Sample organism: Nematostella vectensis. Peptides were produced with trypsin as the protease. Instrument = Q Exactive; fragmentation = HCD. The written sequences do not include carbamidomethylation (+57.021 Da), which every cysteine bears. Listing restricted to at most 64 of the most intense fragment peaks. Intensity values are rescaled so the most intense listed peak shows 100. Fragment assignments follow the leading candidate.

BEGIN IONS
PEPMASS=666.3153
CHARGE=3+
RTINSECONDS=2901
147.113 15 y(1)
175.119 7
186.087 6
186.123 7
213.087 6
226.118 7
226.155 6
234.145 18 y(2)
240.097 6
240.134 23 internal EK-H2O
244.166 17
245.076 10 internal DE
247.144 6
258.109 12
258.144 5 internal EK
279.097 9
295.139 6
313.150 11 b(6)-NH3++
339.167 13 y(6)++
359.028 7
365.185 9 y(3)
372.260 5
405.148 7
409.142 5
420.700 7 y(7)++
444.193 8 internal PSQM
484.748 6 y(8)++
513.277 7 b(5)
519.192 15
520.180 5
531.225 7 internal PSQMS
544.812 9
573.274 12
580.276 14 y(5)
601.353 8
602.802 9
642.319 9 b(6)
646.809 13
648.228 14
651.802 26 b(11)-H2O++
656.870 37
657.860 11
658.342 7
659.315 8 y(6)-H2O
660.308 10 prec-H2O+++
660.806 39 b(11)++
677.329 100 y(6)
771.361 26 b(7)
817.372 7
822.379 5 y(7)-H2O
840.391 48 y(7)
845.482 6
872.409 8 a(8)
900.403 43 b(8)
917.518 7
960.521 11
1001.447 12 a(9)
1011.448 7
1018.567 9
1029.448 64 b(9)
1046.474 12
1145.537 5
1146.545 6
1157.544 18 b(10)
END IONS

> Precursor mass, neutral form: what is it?
1995.924 Da, the result of (m/z minus 1.00728) times 3.

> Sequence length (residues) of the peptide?
Residue count: 17.

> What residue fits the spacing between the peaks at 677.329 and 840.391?
Observed 163.062, residue mass 163.063, matched to tyrosine (Y).

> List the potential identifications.
1) AAVRDEEEEKYPSQMSK, 0.99

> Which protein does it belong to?
WD40 repeat-containing protein SMU1 (NEMVEDRAFT_v1g185519, A7S4D0), residues 191 to 207.